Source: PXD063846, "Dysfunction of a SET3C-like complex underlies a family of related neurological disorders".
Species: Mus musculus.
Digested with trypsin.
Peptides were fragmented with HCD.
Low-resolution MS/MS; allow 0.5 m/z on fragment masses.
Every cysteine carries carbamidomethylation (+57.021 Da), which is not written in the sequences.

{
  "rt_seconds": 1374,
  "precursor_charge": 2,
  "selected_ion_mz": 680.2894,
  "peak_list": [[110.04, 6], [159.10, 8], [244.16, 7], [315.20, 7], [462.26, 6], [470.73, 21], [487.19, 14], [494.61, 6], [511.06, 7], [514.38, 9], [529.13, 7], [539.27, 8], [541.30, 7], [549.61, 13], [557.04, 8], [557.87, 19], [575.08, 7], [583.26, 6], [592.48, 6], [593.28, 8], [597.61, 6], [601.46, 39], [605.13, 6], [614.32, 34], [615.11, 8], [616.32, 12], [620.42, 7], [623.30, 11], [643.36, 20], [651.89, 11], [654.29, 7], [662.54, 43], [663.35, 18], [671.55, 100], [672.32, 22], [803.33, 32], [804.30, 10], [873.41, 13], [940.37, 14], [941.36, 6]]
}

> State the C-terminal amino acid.
Asparagine [N].

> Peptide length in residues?
The peptide has 12 residues.

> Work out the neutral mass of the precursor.
Result 1358.564 Da; calc: (m/z − 1.00728) × 2.

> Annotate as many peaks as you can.
110.04 -> Imm-H, 159.10 -> b(2), 244.16 -> y(2)-H2O, 315.20 -> b(4)-H2O, 470.73 -> y(7)^2, 487.19 -> y(4), 514.38 -> y(8)^2, 529.13 -> a(6), 539.27 -> b(6)-H2O, 557.87 -> y(9)^2, 601.46 -> y(10)^2, 614.32 -> b(11)^2, 643.36 -> y(5), 651.89 -> y(11)^2, 671.55 -> p-H2O^2, 803.33 -> y(6), 804.30 -> y(6) 13C, 873.41 -> b(8), 940.37 -> y(7), 941.36 -> y(7) 13C

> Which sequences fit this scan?
GTSSSHCRPQEN
Posterior probability: 0.99

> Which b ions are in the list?
b2, b8 and b11.